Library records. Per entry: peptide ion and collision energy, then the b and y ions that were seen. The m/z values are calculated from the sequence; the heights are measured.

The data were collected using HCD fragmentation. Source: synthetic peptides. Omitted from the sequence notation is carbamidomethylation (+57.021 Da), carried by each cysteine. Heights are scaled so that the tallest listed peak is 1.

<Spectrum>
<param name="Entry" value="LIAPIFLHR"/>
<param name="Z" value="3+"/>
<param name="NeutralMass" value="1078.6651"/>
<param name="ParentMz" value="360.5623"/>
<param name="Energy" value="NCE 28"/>
<mz>156.5926 175.1190 213.1346 227.1754 286.6688 298.2125 312.1779 343.2108 391.7372 395.2653 425.2619 427.2558 483.7978 508.3493 572.3303 655.4178 685.4144 782.4672 853.5043</mz>
<int>0.01 0.11 0.01 0.13 0.03 0.02 0.14 0.05 0.83 0.02 0.27 0.25 0.01 0.01 1.00 0.01 0.48 0.22 0.01</int>
<ion>"y2++" "y1" "y3++" "b2" "y4++" "b3" "y2" "y5++" "y6++" "b4" "y3" "y7++" "y8++" "b5" "y4" "b6" "y5" "y6" "y7"</ion>
</Spectrum>

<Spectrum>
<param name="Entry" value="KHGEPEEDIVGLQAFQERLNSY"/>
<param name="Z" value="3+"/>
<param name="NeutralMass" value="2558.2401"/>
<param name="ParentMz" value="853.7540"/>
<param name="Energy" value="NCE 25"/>
<mz>182.0812 266.1612 269.1132 383.1561 452.2252 455.2249 461.6987 496.2402 518.2407 528.7591 564.2776 567.7749 596.2856 628.3069 652.3413 652.8277 678.3206 684.8489 713.3597 716.8570 752.3755 762.8939 781.3839 807.3632 825.9097 889.9390 909.4424 922.3901 954.4603 1032.5109 1035.4741 1056.5109 1089.0529 1127.5480 1134.5426 1146.0743 1147.5504 1189.5905 1191.5641 1255.6066 1304.6481 1425.7122</mz>
<int>0.22 0.06 0.42 0.14 0.16 0.03 0.22 0.05 0.42 0.06 0.05 0.40 0.73 0.06 0.24 0.83 0.04 0.05 0.04 0.83 1.00 0.14 0.33 0.05 0.33 0.17 0.44 0.17 0.13 0.18 0.29 0.55 0.31 0.55 0.30 0.34 0.05 0.07 0.16 0.22 0.14 0.08</int>
<ion>"y1" "b2" "y2" "y3" "b4" "y7++" "b8++" "y4" "b9++" "y8++" "y9++" "b10++" "b11++" "y10++" "y5" "b12++" "b6" "y11++" "y12++" "b13++" "b14++" "y13++" "y6" "b7" "b15++" "b16++" "y7" "b8" "b17++" "b18++" "b9" "y8" "b19++" "y9" "b10" "b20++" "y20++" "b21++" "b11" "y10" "b12" "y12"</ion>
</Spectrum>

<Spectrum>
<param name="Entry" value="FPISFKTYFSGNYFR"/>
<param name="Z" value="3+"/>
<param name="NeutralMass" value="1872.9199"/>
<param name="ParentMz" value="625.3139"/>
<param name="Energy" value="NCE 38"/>
<mz>175.1190 245.1284 322.1874 358.2125 445.2445 485.2507 566.2973 599.2936 641.8144 656.3151 715.3486 720.4079 743.3471 758.8646 815.4066 890.4155 1053.4789 1154.5265 1282.6215 1429.6899 1516.7219</mz>
<int>0.25 0.23 0.10 0.03 0.07 0.11 0.01 0.13 0.10 0.39 0.01 0.02 1.00 0.04 0.02 0.71 0.56 0.71 0.12 0.03 0.04</int>
<ion>"y1" "b2" "y2" "b3" "b4" "y3" "b9++" "y4" "y10++" "y5" "y11++" "b6" "y6" "y12++" "y13++" "y7" "y8" "y9" "y10" "y11" "y12"</ion>
</Spectrum>

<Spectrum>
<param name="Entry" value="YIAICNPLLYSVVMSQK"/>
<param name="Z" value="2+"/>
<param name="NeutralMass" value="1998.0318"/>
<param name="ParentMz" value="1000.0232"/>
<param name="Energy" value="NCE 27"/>
<mz>277.1547 348.1918 362.2034 461.2758 493.2439 592.3123 621.3065 735.3494 778.4128 941.4761 1054.5602 1167.6442 1221.6337 1264.6970 1378.7399 1538.7705 1651.8546 1722.8917</mz>
<int>0.49 0.84 0.19 0.21 0.20 0.18 0.04 0.05 0.31 0.50 0.27 0.07 0.06 1.00 0.46 0.51 0.13 0.15</int>
<ion>"b2" "b3" "y3" "b4" "y4" "y5" "b5" "b6" "y7" "y8" "y9" "y10" "b10" "y11" "y12" "y13" "y14" "y15"</ion>
</Spectrum>

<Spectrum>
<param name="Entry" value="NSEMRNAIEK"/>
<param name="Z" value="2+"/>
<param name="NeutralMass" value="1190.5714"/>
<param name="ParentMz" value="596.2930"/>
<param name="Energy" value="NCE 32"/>
<mz>147.1128 202.0822 276.1554 331.1248 366.6583 389.2395 402.1769 431.2342 458.7189 460.2766 495.7555 523.2402 539.2715 574.3195 618.2664 730.4206 732.3093 803.3464 861.4611 916.4305 990.5037 1045.4731 1077.5358</mz>
<int>0.69 0.19 0.58 0.09 0.05 0.10 0.28 0.11 0.02 0.04 0.08 0.03 0.25 0.05 0.05 0.06 0.08 0.62 0.17 1.00 0.16 0.77 0.07</int>
<ion>"y1" "b2" "y2" "b3" "b6++" "y3" "b7++" "y7++" "b8++" "y4" "y8++" "b9++" "y9++" "y5" "b5" "y6" "b6" "b7" "y7" "b8" "y8" "b9" "y9"</ion>
</Spectrum>

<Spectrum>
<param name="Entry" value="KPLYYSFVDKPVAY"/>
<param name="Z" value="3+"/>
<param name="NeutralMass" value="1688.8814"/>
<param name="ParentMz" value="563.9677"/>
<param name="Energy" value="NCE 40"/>
<mz>182.0812 226.1550 253.1183 339.2391 352.1867 449.2395 450.2367 502.3024 577.3344 665.3657 692.3614 752.3978 791.4298 899.4662 938.4982 998.5346 1113.5615 1241.6565</mz>
<int>1.00 0.16 0.27 0.17 0.03 0.47 0.09 0.36 0.10 0.24 0.25 0.30 0.11 0.25 0.01 0.09 0.11 0.01</int>
<ion>"y1" "b2" "y2" "b3" "y3" "y4" "b7++" "b4" "y5" "b5" "y6" "b6" "y7" "b7" "y8" "b8" "b9" "b10"</ion>
</Spectrum>

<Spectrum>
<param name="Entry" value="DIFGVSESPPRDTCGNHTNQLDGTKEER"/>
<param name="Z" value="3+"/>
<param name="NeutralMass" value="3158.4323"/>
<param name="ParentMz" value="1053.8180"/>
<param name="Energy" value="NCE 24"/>
<mz>175.1190 229.1183 304.1616 433.2041 433.2082 532.2766 714.3473 719.3682 834.3952 835.3832 930.4186 935.4128 947.4792 985.9367 1042.9581 1075.5378 1106.9874 1163.0354 1163.5295 1189.5808 1206.5515 1221.0430 1271.0728 1290.6284 1300.6168 1314.5887 1364.1230 1364.1250 1392.6337 1428.6462 1466.1680 1493.1676 1732.7595</mz>
<int>0.19 0.22 0.34 0.25 0.25 0.22 0.15 0.96 0.11 0.18 0.43 0.20 0.11 0.33 0.12 0.08 0.19 0.66 0.58 0.21 0.58 1.00 0.12 0.16 0.27 0.62 0.15 0.15 0.16 0.29 0.15 0.17 0.09</int>
<ion>"y1" "b2" "y2" "y3" "b4" "b5" "y12++" "y6" "y7" "b8" "y16++" "b17++" "y8" "b18++" "b19++" "y9" "b20++" "y20++" "b21++" "y10" "y21++" "b22++" "y22++" "y11" "b12" "y23++" "y24++" "b25++" "y25++" "b26++" "y26++" "b27++" "b16"</ion>
</Spectrum>

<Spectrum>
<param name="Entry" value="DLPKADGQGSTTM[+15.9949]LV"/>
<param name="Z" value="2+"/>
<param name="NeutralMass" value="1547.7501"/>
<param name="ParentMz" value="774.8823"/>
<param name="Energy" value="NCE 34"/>
<mz>118.0863 229.1183 231.1703 326.1711 378.2057 441.7194 479.2534 485.2354 525.3031 586.2831 640.3301 660.8268 697.3515 716.3428 717.3689 825.4101 882.4316 969.4636 1070.5112 1171.5590 1318.5944 1320.6464</mz>
<int>0.07 0.71 0.33 0.03 0.17 0.10 0.05 0.11 0.09 0.07 0.13 0.09 0.03 0.10 1.00 0.10 0.12 0.06 0.04 0.03 0.04 0.04</int>
<ion>"y1" "b2" "y2" "b3" "y3" "b9++" "y4" "b10++" "b5" "b12++" "b6" "y13++" "b7" "b14++" "y14++" "b8" "b9" "b10" "b11" "b12" "b13" "y13"</ion>
</Spectrum>

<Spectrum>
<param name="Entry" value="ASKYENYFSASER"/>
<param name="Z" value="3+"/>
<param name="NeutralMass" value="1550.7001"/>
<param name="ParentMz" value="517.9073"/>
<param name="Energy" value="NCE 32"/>
<mz>159.0764 175.1190 231.6190 275.1350 287.1714 290.1423 304.1616 347.1638 348.6692 391.1936 428.6954 430.2009 450.2347 462.2307 502.2296 545.7457 549.2627 579.2773 689.3015 693.3203 696.3311 697.3228 740.8388 856.3835 859.3945 973.4374 1003.4520 1102.4800 1265.5433</mz>
<int>0.04 0.10 0.01 0.01 0.01 0.01 0.02 0.01 0.02 0.16 0.01 0.01 0.03 0.24 0.01 0.01 1.00 0.04 0.01 0.14 0.27 0.10 0.01 0.10 0.02 0.01 0.01 0.01 0.01</int>
<ion>"b2" "y1" "y4++" "y5++" "b3" "b5++" "y2" "b6++" "y6++" "y3" "b7++" "y7++" "b4" "y4" "b8++" "b9++" "y5" "b5" "b12++" "b6" "y6" "y11++" "y12++" "b7" "y7" "y8" "b8" "y9" "y10"</ion>
</Spectrum>

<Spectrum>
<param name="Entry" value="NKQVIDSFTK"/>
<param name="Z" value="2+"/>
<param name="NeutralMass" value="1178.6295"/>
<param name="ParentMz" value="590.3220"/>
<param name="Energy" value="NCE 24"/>
<mz>147.1128 243.1452 248.1605 355.6896 371.2037 393.2112 395.2289 466.7455 469.2531 470.2722 482.2609 517.2693 533.3006 583.3562 597.2878 698.3832 710.3719 785.4152 809.4404 932.4836 937.4989 1033.5312 1065.5939</mz>
<int>0.14 0.83 0.16 0.01 0.49 0.01 0.05 0.01 0.02 0.25 0.46 0.02 0.48 0.12 0.31 0.21 0.49 0.02 0.74 0.05 1.00 0.06 0.01</int>
<ion>"y1" "b2" "y2" "y6++" "b3" "b7++" "y3" "b8++" "y8++" "b4" "y4" "b9++" "y9++" "b5" "y5" "b6" "y6" "b7" "y7" "b8" "y8" "b9" "y9"</ion>
</Spectrum>